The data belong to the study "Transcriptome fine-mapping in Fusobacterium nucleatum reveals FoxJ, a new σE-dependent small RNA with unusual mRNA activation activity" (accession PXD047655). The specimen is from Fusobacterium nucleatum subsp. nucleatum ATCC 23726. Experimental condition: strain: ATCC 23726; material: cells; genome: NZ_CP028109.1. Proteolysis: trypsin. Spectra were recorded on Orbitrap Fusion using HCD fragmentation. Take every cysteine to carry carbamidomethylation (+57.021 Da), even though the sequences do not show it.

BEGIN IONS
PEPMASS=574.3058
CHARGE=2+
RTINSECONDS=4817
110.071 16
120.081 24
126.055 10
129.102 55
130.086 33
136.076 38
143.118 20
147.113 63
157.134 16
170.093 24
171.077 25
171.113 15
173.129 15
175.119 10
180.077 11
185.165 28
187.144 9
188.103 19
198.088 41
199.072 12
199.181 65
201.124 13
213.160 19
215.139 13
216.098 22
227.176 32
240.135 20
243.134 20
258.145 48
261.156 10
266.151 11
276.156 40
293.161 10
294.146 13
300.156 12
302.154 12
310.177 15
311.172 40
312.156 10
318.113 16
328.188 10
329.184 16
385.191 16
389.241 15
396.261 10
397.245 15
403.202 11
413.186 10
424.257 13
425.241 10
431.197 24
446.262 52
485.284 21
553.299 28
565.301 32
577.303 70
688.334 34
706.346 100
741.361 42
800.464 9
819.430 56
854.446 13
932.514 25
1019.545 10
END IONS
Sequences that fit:
- QSLIEMGLEK, 99%
Chemical formula: C49H86N12O17S
Calculated monoisotopic mass: 1146.5955 Da
Mass error: +1.4 ppm
Bonds covered: 9 of 9
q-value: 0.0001
Source protein: DUF4304 domain-containing protein (HMPREF0397_1691, D5REQ6)
Residues: 222-231
Species: Fusobacterium nucleatum
Matched peaks:
m/z 147.113: y(1)
m/z 276.156: y(2)
m/z 389.241: y(3)
m/z 446.262: y(4)
m/z 577.303: y(5)
m/z 706.346: y(6)
m/z 819.430: y(7)
m/z 932.514: y(8)
m/z 1019.545: y(9)
m/z 216.098: b(2)
m/z 329.184: b(3)
m/z 129.102: y(1)-H2O
m/z 130.086: y(1)-NH3
m/z 258.145: y(2)-H2O
m/z 688.334: y(6)-H2O
m/z 198.088: b(2)-H2O
m/z 199.072: b(2)-NH3
m/z 311.172: b(3)-H2O
m/z 312.156: b(3)-NH3
m/z 424.257: b(4)-H2O
m/z 425.241: b(4)-NH3
m/z 553.299: b(5)-H2O
m/z 741.361: b(7)-H2O
m/z 854.446: b(8)-H2O
m/z 188.103: a(2)
m/z 565.301: precursor-H2O^2+
m/z 143.118: internal-GL-CO
m/z 171.113: internal-GL
m/z 173.129: internal-SL-CO
m/z 199.181: internal-LI-CO
m/z 201.124: internal-SL
m/z 215.139: internal-IE-CO
m/z 227.176: internal-LI
m/z 243.134: internal-IE
m/z 300.156: internal-GLE
m/z 302.154: internal-MGL
m/z 318.113: internal-EMG
m/z 431.197: internal-IEMG